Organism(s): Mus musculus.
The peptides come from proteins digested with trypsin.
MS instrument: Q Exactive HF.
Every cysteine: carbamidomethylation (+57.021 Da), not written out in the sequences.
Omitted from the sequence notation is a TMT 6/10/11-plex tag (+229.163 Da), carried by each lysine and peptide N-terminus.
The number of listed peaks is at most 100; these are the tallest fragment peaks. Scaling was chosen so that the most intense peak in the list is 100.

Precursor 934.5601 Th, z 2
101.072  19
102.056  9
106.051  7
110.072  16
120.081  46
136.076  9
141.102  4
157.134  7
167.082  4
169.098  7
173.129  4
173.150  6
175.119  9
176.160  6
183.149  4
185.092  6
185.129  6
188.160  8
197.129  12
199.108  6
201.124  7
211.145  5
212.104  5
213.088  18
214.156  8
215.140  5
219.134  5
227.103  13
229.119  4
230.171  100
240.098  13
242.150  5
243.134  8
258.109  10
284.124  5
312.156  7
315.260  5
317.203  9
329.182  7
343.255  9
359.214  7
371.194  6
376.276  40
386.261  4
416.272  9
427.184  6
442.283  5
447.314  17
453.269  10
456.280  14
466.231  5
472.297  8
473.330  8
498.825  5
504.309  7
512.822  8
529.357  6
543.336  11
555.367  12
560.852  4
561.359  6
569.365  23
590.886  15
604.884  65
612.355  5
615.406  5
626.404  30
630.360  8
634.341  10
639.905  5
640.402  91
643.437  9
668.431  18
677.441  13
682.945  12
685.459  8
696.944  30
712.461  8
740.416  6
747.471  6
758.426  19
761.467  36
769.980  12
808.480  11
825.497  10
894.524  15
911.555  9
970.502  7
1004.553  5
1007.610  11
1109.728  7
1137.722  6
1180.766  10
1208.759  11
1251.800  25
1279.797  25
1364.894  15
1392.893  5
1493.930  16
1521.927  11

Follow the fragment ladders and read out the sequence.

From precursor m/z 934.5601 and charge 2+, the neutral mass comes to 1867.106 Da.

b series, read from the N-terminus, starting from a proton (1.007):
b1 317.203: +316.196 = S with the terminal +229.16
b2 416.272: +99.069 = V
b3 529.357: +113.085 = L/I
b4 685.459: +156.102 = R
b6 911.555: +226.096 = a gap consistent with E + P
b8 1137.722: +226.167 = a mass that would fit L/I + L/I
b9 1208.759: +71.037 = A
b10 1279.797: +71.038 = A
b11 1392.893: +113.096 = L/I
b12 1521.927: +129.034 = E
Gap between the last b ion and the whole peptide (MH+, less water): 328.18 = an unassigned stretch

What the steps support is SVLR[226.096 Da][226.167 Da]AALE[328.18 Da]; they leave the rest open. Leu and Ile weigh the same, so both are written L.

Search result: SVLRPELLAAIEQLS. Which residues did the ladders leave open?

PE accounts for the 226.096 gap (calc. 226.095).
LL accounts for the 226.167 gap (calc. 226.168).
QLS accounts for the 328.18 gap (calc. 328.175).
Whole peptide: calculated 1867.098 Da, measured 1867.106.

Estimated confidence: 99%
Matched peaks:
101.07: imm Q
102.06: imm E
106.05: y(1)
201.12: y(2)-18
219.13: y(2)
230.17: whole tag
317.20: b(1)
329.18: y(3)-18
371.19: int(IEQ)
416.27: b(2)
453.27: int(PELL)
504.31: b(7)-17(2+)
512.82: b(7)(2+)
529.36: b(3)
560.85: b(8)-17(2+)
569.37: b(8)(2+)
604.88: b(9)(2+)
640.40: b(10)(2+)
668.43: b(4)-17
685.46: b(4)
696.94: b(11)(2+)
761.47: b(12)(2+)
825.50: b(13)(2+)
894.52: b(6)-17
911.56: b(6)
1007.61: b(7)-17
1109.73: a(8)
1137.72: b(8)
1180.77: a(9)
1208.76: b(9)
1251.80: a(10)
1279.80: b(10)
1364.89: a(11)
1392.89: b(11)
1493.93: a(12)
1521.93: b(12)